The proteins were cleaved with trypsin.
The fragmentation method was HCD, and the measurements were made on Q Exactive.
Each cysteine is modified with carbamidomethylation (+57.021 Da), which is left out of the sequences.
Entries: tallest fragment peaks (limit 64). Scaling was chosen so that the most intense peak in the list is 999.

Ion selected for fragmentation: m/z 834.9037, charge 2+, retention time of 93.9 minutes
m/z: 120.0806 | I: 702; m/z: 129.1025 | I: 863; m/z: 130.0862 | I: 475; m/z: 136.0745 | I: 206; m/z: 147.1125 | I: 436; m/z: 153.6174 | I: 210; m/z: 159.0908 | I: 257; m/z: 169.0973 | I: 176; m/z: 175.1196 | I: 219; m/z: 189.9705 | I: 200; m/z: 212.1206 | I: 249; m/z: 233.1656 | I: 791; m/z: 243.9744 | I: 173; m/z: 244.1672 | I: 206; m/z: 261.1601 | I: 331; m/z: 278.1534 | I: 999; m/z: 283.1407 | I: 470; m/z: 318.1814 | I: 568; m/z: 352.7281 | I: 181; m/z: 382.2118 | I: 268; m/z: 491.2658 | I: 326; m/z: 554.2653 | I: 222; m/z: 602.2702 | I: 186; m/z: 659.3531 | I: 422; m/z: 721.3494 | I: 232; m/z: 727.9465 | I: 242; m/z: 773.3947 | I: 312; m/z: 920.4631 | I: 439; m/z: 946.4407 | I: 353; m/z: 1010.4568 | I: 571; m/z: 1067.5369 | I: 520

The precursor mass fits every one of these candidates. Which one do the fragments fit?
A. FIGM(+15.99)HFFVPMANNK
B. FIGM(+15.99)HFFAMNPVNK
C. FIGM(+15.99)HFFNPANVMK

The answer is FIGM(+15.99)HFFNPANVMK, option C. In terms of matched b and y ions, the counts are 7 for A, 7 for B and 12 for C.

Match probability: 98%
Peak identities: immonium F 120.08, y1-H2O 129.10, y1-NH3 130.09, y1 147.11, int(PA) 169.10, a2 233.17, b2 261.16, y2 278.15, int(NPA) 283.14, b3 318.18, int(PANV) 382.21, y4 491.27, b9^2 554.27, b5 602.27, y6 659.35, y7 773.39, y8 920.46, b8 1010.46, y9 1067.54